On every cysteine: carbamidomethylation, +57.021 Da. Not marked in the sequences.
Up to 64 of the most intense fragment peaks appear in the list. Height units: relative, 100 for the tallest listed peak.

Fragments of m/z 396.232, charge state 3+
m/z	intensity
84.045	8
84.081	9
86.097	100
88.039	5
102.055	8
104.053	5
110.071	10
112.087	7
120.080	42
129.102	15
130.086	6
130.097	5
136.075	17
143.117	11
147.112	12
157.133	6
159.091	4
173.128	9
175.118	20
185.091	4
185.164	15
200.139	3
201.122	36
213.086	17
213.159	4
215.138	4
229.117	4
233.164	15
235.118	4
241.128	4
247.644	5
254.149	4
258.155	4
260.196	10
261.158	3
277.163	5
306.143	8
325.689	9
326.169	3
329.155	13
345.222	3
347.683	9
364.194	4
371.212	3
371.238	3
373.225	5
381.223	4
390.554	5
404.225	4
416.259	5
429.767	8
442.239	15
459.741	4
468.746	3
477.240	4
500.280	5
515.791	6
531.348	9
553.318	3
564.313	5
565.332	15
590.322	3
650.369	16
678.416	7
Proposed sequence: RGDLPFLGRR
Conf.: 0.90
Mods: none
Formula: C52H87N19O13
Bonds covered: 4 of 9
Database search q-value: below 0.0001
Species: Sparus aurata
Measured neutral mass: 1185.674 Da
Order not fixed by the main ion series: G2-D3, P5-R9
Peak identities: [(86.097, "imm L/I"), (120.080, "imm F"), (175.118, "y(1)"), (442.239, "b(4)"), (329.155, "b(3)"), (429.767, "y(7)++"), (112.087, "imm R-NH3"), (515.791, "y(9)++"), (373.225, "y(6)++"), (88.039, "imm D"), (390.554, "parent-NH3+++"), (371.212, "y(3)-NH3"), (326.169, "DLP internal")]

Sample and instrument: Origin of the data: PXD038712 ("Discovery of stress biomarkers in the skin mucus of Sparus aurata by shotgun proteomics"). Organism(s): Sparus aurata. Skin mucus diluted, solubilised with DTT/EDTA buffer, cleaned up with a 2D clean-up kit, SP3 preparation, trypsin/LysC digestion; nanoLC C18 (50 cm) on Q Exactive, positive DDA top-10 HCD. Sample details: material: skin mucus; treatment: hypoxia. The protease here was trypsin. MS used: Q Exactive.